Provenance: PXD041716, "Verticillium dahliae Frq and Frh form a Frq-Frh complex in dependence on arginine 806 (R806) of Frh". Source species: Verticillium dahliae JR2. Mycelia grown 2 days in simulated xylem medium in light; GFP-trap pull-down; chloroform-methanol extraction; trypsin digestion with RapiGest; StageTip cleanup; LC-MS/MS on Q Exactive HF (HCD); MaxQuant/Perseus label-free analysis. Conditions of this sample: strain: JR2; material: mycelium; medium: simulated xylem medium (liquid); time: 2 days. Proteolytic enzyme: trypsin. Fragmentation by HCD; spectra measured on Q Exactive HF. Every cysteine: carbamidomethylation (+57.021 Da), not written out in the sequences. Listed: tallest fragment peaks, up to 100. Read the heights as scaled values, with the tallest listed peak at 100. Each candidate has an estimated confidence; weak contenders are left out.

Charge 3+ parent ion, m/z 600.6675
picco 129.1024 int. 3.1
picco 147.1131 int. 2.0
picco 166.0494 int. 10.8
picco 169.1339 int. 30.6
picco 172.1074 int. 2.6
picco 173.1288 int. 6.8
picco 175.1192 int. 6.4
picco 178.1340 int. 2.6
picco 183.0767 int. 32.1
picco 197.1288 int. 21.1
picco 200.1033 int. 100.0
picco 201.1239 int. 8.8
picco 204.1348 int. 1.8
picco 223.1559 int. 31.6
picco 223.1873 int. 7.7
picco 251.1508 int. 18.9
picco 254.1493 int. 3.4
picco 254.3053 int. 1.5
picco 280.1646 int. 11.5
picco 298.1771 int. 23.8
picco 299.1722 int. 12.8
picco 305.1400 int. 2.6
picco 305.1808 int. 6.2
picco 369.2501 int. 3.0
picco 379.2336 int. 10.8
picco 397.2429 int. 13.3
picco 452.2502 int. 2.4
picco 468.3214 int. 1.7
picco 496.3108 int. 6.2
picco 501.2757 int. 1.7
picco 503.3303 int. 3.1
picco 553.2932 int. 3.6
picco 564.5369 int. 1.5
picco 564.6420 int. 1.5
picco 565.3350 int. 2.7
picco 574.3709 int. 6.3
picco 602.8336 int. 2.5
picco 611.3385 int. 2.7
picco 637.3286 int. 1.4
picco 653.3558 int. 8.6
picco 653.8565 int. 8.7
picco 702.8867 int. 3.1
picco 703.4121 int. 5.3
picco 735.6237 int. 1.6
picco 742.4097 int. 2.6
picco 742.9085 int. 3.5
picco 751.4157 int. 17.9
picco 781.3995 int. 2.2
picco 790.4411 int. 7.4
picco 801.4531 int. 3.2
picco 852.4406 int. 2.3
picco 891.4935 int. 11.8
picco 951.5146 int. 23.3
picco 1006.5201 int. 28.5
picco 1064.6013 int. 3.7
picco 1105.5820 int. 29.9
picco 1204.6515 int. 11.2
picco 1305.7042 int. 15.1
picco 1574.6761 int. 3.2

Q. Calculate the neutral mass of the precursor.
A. The expression (m/z − 1.00728) × 3 evaluates to 1798.981 Da.

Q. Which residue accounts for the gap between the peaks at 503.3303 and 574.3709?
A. The difference is 71.0406, which corresponds to alanine (A), residue mass 71.0371.

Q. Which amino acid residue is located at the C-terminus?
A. R, arginine.

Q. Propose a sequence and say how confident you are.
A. AQVPVTVVDTSEASLKR, 99%

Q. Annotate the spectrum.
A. 169.1339 (internal-VP-CO), 172.1074 (a2), 173.1288 (internal-VT-CO), 175.1192 (y1), 183.0767 (b2-NH3), 197.1288 (internal-VP), 200.1033 (b2), 201.1239 (internal-VT), 280.1646 (internal-PVT-H2O), 298.1771 (internal-PVT), 299.1722 (b3), 397.2429 (internal-VPVT), 496.3108 (internal-PVTVV), 503.3303 (y4), 553.2932 (y10^2+), 574.3709 (y5), 602.8336 (y11^2+), 611.3385 (internal-PVTVVD), 653.3558 (y12^2+), 653.8565 (y12^2+ iso1), 702.8867 (y13^2+), 703.4121 (y6), 742.4097 (y14-H2O^2+), 742.9085 (y14-NH3^2+), 751.4157 (y14^2+), 790.4411 (y7), 891.4935 (y8), 1006.5201 (y9), 1105.5820 (y10), 1204.6515 (y11), 1305.7042 (y12)